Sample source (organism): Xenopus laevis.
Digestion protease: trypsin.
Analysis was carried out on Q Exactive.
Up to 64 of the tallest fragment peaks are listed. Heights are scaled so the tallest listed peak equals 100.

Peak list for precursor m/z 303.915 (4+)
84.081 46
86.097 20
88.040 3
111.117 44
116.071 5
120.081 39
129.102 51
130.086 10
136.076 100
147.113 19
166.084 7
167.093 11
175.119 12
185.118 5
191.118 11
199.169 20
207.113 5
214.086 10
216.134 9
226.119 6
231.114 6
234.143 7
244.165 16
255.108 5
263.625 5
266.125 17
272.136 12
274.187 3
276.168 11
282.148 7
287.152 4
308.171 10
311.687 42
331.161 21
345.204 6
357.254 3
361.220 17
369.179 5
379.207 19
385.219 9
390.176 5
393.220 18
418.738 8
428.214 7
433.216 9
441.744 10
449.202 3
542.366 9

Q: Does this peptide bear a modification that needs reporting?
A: Yes, specifically carbamidomethylation on H7.

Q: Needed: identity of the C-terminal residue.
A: K, that is, lysine.

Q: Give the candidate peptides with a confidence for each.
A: SKDPYAH[Carbamidomethyl]LPK (90%)

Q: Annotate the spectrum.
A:
y1 147.113
y2 244.165
y3 357.254
y4 2+ 276.168
y5 2+ 311.687
y6 2+ 393.220
y7 2+ 441.744
b2 216.134
b3 331.161
b3 2+ 166.084
b4 428.214
y1-H2O 129.102
y1-NH3 130.086
int AH[Carbamidomethyl] 266.125
int H[Carbamidomethyl]L 308.171
int AH[Carbamidomethyl]L 379.207
imm. K-NH3 84.081
imm. L/I 86.097
imm. D 88.040
imm. Y 136.076

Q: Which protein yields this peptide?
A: Elongation factor 1-gamma-A (eef1g-a, P26642), residues 275 to 284 (shared; other genes: 6).

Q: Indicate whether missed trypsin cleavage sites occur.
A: Total missed: 1 (after K2).

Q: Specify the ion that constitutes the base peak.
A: m/z 136.076 is assigned as imm. Y, that is, the immonium ion of tyrosine.

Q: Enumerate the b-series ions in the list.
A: b2, b3 and b4.